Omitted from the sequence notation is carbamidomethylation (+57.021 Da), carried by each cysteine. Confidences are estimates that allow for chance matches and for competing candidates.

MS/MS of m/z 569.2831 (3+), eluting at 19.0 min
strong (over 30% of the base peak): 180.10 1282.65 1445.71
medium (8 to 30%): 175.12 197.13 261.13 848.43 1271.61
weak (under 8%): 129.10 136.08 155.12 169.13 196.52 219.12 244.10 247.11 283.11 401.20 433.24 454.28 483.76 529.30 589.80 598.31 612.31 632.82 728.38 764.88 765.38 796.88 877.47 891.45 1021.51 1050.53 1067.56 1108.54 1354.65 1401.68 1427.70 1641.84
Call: LM(+15.99)YSQTTPRPAGPDR [0.99]
PTMs: oxidation on M2
Elemental formula: C72H116N22O24S
Calculated monoisotopic mass: 1704.8254 Da
Precursor mass error: +1.2 ppm
Share of listed intensity explained: 63%
Backbone bonds with an ion: 9 of 14
From protein: Protein kinase C-like (SMACR_04666, A0A8S8ZTD4)
Taxon: Sordaria macrospora
Order not fixed by the main ion series: P8-R9, P10-D14
Matched peaks: 175.12 is y1 +R; 612.31 is y6; 433.24 is y8^2 +PR; 483.76 is y9^2 +T; 1067.56 is y10 +T; 598.31 is y11^2 +Q; 1282.65 is y12 +S; 1445.71 is y13 +Y; 796.88 is y14^2 +M(+15.99); 261.13 is b2 +LM(+15.99); 848.43 is y8-NH3; 1050.53 is y10-NH3; 589.80 is y11-NH3^2; 632.82 is y12-H2O^2; 1427.70 is y13-H2O; 764.88 is y14-CH4SO^2; 197.13 is b2-CH4SO; 136.08 is Y immonium

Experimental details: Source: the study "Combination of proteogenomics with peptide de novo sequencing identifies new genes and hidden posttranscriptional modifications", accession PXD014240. The sample originates from Sordaria macrospora. Proteins were proteolysed with trypsin.